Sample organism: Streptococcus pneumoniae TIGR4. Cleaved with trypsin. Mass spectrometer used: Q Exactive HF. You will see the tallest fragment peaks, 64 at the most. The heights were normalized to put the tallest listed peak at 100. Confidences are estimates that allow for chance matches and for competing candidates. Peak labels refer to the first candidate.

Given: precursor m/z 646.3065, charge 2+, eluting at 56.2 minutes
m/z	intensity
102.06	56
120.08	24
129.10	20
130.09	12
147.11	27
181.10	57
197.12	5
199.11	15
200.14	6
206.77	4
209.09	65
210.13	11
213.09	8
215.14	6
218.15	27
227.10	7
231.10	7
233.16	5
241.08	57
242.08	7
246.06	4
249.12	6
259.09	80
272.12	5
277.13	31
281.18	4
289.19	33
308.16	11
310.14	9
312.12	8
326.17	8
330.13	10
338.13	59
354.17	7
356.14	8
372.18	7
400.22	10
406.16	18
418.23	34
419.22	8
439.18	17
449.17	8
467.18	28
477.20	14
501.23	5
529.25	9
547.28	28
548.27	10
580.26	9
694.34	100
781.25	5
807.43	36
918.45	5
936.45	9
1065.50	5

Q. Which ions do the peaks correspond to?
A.
102.06  a1
120.08  immonium F
129.10  y1-H2O
130.09  y1-NH3
147.11  y1
199.11  a2
209.09  b2-H2O
218.15  y2
227.10  b2
231.10  internal EE-CO
241.08  internal EE-H2O
259.09  internal EE
272.12  internal EAA
289.19  y3
330.13  internal EEA
338.13  b3-H2O
354.17  internal EEI-H2O
356.14  b3
372.18  internal EEI
400.22  y4-H2O
406.16  internal FEE
418.23  y4
467.18  b4-H2O
477.20  internal FEEA
529.25  y5-H2O
547.28  y5
580.26  b5-H2O
694.34  y6
807.43  y7
918.45  y8-H2O
936.45  y8
1065.50  y9

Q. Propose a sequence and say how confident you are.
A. EPEEIFEEAAK
Confidence: 0.99

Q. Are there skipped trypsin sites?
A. No site was missed.